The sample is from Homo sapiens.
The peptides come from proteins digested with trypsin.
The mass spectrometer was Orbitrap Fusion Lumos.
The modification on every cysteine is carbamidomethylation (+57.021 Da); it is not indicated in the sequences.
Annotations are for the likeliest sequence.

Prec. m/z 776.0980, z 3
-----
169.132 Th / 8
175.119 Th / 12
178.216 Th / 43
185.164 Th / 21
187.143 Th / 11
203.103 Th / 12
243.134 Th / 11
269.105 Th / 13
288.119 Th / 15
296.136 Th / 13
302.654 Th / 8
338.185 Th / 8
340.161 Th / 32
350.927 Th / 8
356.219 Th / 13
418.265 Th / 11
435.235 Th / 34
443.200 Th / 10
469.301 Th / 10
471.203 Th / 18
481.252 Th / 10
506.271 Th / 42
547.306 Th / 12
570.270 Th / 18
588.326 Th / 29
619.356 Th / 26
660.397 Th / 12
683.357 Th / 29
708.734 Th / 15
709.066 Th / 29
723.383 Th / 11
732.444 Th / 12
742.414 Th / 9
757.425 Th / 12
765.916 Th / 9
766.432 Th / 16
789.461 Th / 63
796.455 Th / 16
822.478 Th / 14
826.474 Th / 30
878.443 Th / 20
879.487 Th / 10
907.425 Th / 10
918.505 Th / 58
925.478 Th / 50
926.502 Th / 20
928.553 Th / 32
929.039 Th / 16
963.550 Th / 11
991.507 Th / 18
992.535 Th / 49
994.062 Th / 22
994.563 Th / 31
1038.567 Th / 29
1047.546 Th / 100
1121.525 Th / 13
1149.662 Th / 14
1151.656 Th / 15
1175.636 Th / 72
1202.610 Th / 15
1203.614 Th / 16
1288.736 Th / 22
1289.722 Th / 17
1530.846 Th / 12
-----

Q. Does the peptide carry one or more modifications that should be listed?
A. No, there is none to report.

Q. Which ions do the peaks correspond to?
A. y1 175.12 | y2 338.19 | y3 435.24 | y4 506.27 | y5 619.36 | y6 732.44 | y7 789.46 | y8 918.51 | y9 1047.55 | y10 1175.64 | y10^2 588.33 | y11 1288.74 | y13 1530.85 | y14^2 822.48 | y16^2 928.55 | y17^2 994.06 | y18^3 708.73 | y19^3 742.41 | b2 203.10 | b3 340.16 | b4 471.20 | b5 570.27 | b6 683.36 | b8 925.48 | b9 1038.57 | b10 1151.66 | y13-NH3^2 757.43 | int LE 243.13 | int HM 269.11 | int LLE 356.22 | int LLEI 469.30 | y18^3+i 709.07 | y17^2+i 994.56

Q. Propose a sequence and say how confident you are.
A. TTHMVLLEIIKEEGLLAPYR
ID confidence: secure